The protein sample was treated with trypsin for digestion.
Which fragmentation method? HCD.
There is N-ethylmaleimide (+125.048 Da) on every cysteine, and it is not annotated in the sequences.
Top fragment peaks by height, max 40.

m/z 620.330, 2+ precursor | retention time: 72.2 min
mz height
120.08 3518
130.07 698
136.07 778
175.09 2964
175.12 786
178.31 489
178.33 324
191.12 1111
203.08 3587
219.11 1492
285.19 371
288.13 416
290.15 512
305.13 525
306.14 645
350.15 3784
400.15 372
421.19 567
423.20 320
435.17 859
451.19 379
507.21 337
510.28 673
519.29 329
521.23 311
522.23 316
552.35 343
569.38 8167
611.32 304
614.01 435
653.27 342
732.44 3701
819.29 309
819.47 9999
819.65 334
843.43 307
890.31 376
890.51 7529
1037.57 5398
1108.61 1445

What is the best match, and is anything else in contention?
MAFASYPALLR
Confidence: 99%

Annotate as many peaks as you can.
* 175.12 = y1
* 569.38 = y5
* 285.19 = y5²⁺
* 732.44 = y6
* 819.47 = y7
* 890.51 = y8
* 1037.57 = y9
* 519.29 = y9²⁺
* 1108.61 = y10
* 203.08 = b2
* 350.15 = b3
* 421.19 = b4
* 552.35 = y5-NH3
* 510.28 = y9-H2O²⁺
* 653.27 = b6-H2O
* 175.09 = a2
* 611.32 = precursor-H2O²⁺
* 191.12 = int(AF-CO)
* 219.11 = int(AF)
* 288.13 = int(FAS-H2O)
* 290.15 = int(AFA)
* 306.14 = int(FAS)
* 120.08 = imm(F)
* 136.07 = imm(Y)

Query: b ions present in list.
b2, b3 and b4.

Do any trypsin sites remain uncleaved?
None present.